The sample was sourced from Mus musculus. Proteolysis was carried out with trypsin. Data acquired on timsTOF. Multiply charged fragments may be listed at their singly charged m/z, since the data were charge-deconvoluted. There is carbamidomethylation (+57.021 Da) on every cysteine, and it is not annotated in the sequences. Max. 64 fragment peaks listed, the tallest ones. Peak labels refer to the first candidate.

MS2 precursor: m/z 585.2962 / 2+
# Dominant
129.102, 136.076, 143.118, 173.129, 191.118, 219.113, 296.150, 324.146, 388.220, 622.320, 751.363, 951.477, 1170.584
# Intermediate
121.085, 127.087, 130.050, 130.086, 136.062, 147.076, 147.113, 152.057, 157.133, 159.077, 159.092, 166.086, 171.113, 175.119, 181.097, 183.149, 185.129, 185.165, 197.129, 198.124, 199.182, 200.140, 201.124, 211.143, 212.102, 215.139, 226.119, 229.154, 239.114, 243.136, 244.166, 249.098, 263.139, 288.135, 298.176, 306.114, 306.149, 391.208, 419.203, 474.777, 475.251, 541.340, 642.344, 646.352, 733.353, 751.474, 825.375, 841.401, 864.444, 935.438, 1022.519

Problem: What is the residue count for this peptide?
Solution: Number of residues: 11.

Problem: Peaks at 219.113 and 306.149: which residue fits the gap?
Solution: The match is serine (S): gap 87.036, residue mass 87.032.

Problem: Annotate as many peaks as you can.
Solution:
y(1)-H2O 129.10
y(1)-NH3 130.09
y(1) 147.11
a(2) 191.12
b(2) 219.11
b(3)-H2O 288.14
b(3) 306.15
y(4) 388.22
y(5) 475.25
y(6) 622.32
y(7)-H2O 733.35
y(7) 751.36
y(8) 864.44
y(9) 951.48
y(10) 1022.52

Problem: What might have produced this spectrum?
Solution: FASLEFSPGSK
Assignment confidence: 99%

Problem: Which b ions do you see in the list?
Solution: b2 and b3.

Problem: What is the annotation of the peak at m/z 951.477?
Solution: m/z 951.477 is identified as y(9), representing the last 9 residues (SLEFSPGSK), charge 1+.

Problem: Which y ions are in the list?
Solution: y1, y4, y5, y6, y7, y8, y9 and y10.

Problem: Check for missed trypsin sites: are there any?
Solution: There are none.